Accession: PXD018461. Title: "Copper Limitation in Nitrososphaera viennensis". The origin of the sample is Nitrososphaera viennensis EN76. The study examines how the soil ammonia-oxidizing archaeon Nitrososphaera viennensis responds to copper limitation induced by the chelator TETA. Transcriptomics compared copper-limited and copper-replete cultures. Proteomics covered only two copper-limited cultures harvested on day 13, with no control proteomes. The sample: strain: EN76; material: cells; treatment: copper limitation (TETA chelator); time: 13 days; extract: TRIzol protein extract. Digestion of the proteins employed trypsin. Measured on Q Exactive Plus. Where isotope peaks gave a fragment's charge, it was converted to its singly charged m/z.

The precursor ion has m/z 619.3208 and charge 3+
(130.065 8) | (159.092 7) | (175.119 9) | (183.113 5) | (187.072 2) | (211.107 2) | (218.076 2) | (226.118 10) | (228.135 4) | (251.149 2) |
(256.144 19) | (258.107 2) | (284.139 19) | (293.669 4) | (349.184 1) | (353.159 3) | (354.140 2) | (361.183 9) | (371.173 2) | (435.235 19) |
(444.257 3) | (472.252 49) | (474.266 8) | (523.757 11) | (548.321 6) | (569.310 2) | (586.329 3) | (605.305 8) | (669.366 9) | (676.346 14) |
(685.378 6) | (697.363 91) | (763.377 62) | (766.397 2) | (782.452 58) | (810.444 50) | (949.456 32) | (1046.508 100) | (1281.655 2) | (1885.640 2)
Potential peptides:
- RDSLPQLPWSAMLGER, firm
PTMs: none; Chemical formula: C81H130N24O24S; Calculated mass: 1854.9411 Da; Bond coverage: 11 of 15; Protein: Uncharacterized protein (NVIE_002990, A0A060HFY2); Position in protein: 93-108; Organism: Nitrososphaera viennensis; Observed mass: 1854.941 Da; Residues the ladder does not order: R1-L4, G14-E15
Peak annotations: 1046.508 = y9, 697.363 = b6, 763.377 = y7, 782.452 = a7, 810.444 = b7, 472.252 = b4, 949.456 = y8, 284.139 = int(PW), 256.144 = int(PW-CO), 676.346 = y6, 523.757 = y9++, 226.118 = int(PQ), 175.119 = y1, 669.366 = a6, 361.183 = y3, 474.266 = y4, 605.305 = y5, 159.092 = immonium W, 444.257 = a4, 353.159 = int(PWS-H2O), 371.173 = int(PWS), 569.310 = b5, 187.072 = int(GE), 349.184 = b6++